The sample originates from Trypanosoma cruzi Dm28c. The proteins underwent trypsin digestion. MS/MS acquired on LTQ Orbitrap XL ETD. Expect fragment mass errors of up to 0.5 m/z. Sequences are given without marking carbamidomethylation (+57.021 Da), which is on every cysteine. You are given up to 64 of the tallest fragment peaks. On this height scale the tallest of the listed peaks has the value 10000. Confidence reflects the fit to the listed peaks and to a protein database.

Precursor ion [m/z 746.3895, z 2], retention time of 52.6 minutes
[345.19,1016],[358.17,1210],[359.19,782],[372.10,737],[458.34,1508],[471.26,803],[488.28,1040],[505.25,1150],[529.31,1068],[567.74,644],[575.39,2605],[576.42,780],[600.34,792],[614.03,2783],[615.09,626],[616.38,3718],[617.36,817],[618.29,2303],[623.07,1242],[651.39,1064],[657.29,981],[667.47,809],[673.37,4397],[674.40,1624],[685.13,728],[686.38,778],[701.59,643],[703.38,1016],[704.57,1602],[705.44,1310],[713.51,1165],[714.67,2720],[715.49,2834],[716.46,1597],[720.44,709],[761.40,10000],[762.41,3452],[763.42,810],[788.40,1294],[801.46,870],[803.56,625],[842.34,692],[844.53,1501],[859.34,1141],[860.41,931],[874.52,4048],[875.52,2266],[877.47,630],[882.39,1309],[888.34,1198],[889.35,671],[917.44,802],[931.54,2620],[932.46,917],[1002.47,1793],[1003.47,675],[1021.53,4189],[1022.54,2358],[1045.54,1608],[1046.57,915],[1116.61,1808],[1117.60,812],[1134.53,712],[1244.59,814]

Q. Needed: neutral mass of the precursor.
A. Evaluating 2 × (m/z − 1.00728) gives 1490.764 Da.

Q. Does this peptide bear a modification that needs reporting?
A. Reportable modification: yes; oxidation on M5.

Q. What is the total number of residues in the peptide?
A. A total of 13 residues.

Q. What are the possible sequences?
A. IDEIM(+15.99)IGESTVIR 0.99

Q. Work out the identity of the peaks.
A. y(4) 488.28 | y(5) 575.39 | y(7) 761.40 | y(8) 874.52 | y(9) 1021.53 | y(10) 1134.53 | y(10)++ 567.74 | b(3) 358.17 | b(4) 471.26 | b(5) 618.29 | b(7) 788.40 | b(8) 917.44 | y(6)-H2O 686.38 | y(10)-H2O 1116.61 | b(5)-H2O 600.34 | a(6) 703.38 | y(5) isotope 576.42 | y(7) isotope 762.41 | y(8) isotope 875.52 | y(9) isotope 1022.54

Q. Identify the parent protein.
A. CCT-beta (TCDM_04540, V5BL37), residues 348 to 360.

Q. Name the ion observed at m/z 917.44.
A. The peak at m/z 917.44 is b(8): the first 8 residues (IDEIMIGE), charge 1+.

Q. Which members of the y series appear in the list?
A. y4, y5, y7, y8, y9 and y10.